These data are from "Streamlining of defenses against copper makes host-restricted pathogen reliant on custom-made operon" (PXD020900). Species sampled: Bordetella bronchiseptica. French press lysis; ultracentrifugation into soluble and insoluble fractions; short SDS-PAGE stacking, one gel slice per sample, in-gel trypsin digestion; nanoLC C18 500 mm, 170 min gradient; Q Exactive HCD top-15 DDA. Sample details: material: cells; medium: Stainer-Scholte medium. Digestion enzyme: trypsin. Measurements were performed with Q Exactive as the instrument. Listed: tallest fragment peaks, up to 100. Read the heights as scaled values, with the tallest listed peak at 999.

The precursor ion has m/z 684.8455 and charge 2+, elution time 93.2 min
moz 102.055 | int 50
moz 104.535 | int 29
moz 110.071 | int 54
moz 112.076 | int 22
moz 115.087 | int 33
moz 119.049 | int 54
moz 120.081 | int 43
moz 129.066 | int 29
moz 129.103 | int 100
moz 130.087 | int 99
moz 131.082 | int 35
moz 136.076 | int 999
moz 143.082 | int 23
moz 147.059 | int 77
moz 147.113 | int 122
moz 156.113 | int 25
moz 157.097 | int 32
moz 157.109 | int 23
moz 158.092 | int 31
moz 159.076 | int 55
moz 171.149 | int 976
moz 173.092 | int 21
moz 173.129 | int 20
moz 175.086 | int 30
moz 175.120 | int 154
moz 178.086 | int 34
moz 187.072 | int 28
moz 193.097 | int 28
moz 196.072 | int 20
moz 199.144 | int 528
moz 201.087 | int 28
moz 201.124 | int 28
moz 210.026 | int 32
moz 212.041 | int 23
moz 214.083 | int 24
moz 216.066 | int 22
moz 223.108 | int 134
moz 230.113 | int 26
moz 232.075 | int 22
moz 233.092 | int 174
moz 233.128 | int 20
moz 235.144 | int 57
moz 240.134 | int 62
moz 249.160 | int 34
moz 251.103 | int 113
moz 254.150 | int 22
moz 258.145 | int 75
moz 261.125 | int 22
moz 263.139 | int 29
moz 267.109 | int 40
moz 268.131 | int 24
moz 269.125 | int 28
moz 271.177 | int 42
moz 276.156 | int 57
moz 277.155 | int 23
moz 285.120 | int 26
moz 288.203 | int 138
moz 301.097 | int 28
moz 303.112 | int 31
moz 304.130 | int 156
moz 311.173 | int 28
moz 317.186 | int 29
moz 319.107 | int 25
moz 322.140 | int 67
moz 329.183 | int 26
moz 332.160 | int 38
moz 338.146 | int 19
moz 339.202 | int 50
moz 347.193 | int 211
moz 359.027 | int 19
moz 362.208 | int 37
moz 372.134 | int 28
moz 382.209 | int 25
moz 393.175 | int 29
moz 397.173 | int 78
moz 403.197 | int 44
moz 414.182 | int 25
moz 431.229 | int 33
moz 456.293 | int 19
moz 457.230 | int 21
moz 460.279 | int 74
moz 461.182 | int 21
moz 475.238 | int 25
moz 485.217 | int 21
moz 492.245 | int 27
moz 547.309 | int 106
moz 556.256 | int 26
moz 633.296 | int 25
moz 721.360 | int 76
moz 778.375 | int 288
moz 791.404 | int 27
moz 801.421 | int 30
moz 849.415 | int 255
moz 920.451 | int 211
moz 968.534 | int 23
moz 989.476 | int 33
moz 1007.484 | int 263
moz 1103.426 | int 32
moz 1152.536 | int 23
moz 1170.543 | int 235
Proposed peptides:
* VVYSAAGC[Propionamide]SIAEK (90%)
Mods: propionamide on C8
Calculated monoisotopic mass: 1367.6755 Da
Share of listed intensity explained: 76%
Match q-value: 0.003
Protein: 3-beta hydroxysteroid dehydrogenase/isomerase family protein (L490_4997, A0ABR4RFC8)
Protein's organism: Bordetella bronchiseptica
Measured neutral mass: 1367.676 Da
Stretches of unproven order: none
Fragment annotation: 102.055 immonium E | 115.087 internal AA-CO | 129.066 internal AG | 129.103 y1-H2O+ | 130.087 y1-NH3+ | 131.082 internal SA-CO | 136.076 immonium Y | 143.082 internal AA | 147.113 y1+ | 159.076 internal SA | 171.149 a2+ | 173.092 internal AE-CO | 173.129 internal SI-CO | 199.144 b2+ | 201.087 internal AE | 201.124 internal SI | 223.108 internal YS-CO | 230.113 internal SAA | 232.075 internal GC[Propionamide] | 233.092 internal YS-H2O | 235.144 internal VY-CO | 251.103 internal YS | 258.145 y2-H2O+ | 263.139 internal VY | 276.156 y2+ | 301.097 internal GC[Propionamide]S-H2O | 303.112 internal AGC[Propionamide] | 304.130 internal YSA-H2O | 319.107 internal GC[Propionamide]S | 322.140 internal YSA | 329.183 y3-H2O+ | 347.193 y3+ | 362.208 b3+ | 393.175 internal YSAA | 431.229 b4-H2O+ | 460.279 y4+ | 547.309 y5+ | 721.360 y6+ | 778.375 y7+ | 849.415 y8+ | 920.451 y9+ | 989.476 y10-H2O+ | 1007.484 y10+ | 1152.536 y11-H2O+ | 1170.543 y11+